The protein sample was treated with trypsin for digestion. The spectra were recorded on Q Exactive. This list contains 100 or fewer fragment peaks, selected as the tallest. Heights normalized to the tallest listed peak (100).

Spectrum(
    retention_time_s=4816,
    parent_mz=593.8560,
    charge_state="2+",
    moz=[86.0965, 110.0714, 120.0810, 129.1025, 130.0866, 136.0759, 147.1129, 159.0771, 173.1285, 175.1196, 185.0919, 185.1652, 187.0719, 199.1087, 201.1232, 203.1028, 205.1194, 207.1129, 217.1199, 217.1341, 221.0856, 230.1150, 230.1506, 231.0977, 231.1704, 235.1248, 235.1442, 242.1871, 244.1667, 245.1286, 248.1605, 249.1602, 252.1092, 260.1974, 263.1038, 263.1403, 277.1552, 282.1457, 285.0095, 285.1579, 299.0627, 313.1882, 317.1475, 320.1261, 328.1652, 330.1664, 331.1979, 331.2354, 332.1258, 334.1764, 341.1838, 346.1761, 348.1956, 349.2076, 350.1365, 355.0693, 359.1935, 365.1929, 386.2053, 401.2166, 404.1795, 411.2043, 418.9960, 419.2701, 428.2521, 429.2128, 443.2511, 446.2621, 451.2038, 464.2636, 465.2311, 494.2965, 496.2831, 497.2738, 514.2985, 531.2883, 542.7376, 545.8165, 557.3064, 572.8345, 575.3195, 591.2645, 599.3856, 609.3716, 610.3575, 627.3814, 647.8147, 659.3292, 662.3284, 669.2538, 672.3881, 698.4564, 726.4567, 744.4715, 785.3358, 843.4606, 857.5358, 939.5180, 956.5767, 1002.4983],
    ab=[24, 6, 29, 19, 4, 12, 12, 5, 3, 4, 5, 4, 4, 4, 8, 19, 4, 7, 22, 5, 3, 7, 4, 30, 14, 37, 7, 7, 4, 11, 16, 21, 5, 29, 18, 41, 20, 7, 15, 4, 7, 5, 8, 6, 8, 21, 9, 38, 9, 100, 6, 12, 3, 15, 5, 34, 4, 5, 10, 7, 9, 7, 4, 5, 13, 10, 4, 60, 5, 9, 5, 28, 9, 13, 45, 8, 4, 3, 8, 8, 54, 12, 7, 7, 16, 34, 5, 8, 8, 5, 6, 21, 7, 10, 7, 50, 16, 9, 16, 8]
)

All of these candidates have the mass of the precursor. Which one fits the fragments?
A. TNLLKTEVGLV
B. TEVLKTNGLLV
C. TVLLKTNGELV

Pick B, TEVLKTNGLLV. Matching the b and y ions to the spectrum gives 1 for A, 8 for B and 2 for C.

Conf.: 99%
Fragment ions:
b8 843.4606
b2 231.0977
L/I immonium 86.0965
b3 330.1664
a2 203.1028
y8 857.5358
y2 231.1704
y7 744.4715
b9-17 939.5180
y7-18 726.4567
b6 672.3881
b4 443.2511